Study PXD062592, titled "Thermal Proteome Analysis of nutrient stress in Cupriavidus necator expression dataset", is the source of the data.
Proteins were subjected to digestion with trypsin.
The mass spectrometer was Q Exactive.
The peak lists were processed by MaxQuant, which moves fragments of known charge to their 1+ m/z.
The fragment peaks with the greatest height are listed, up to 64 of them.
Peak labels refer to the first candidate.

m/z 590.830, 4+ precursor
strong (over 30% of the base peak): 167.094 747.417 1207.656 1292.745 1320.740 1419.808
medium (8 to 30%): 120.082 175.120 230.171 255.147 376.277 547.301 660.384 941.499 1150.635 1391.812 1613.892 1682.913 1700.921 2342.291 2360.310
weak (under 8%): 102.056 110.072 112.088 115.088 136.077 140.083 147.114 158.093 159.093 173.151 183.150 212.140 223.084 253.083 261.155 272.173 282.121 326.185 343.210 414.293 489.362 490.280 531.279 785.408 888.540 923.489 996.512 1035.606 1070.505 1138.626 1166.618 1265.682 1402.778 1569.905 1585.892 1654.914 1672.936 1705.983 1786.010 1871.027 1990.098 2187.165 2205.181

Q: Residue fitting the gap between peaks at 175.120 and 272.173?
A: The difference is 97.053, which corresponds to proline (P), residue mass 97.053.

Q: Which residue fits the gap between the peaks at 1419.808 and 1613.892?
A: Spacing 194.084 -> histidine (H) with carbamidomethylation, residue mass 194.080.

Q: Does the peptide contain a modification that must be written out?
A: Yes - a TMT 6/10/11-plex tag on the N-terminus, a TMT 6/10/11-plex tag on K3 and carbamidomethylation on H9.

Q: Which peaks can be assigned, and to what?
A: y1 +R at 175.120, y2 +P at 272.173, y3 +A at 343.210, y4 +F at 490.280, y5 +G at 547.301, y6 +I at 660.384, y7 +S at 747.417, y8 +H(cam) at 941.499, b2 +(tmt)-WD at 531.279, b3 +K(tmt) at 888.540, b4 +F at 1035.606, b5 +D at 1150.635, b6 +G at 1207.656, b7 +L at 1320.740, b8 +V at 1419.808, b9 +H(cam) at 1613.892, b10 +S at 1700.921, b12 +IG at 1871.027, y1-NH3 at 158.093, y2-NH3 at 255.147, y3-NH3 at 326.185, y8-H2O at 923.489, b8-NH3 at 1402.778, b10-H2O at 1682.913, a7 at 1292.745, a8 at 1391.812, a9 at 1585.892, a10 at 1672.936, precursor at 2360.310, internal H(cam)S at 282.121, H immonium at 110.072, R-NH3 immonium at 112.088, F immonium at 120.082, W immonium at 159.093, intact tag at 230.171

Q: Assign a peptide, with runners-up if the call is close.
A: (tmt)-WDK(tmt)FDGLVH(cam)SIGFAPR
Confidence: 0.90
Also possible: none

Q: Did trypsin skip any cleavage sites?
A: Total missed: 1 (after K3).

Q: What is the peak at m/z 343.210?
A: The identity of the m/z 343.210 peak is y3: the last 3 residues (APR), charge 1+.

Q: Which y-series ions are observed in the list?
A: y1, y2, y3, y4, y5, y6, y7 and y8.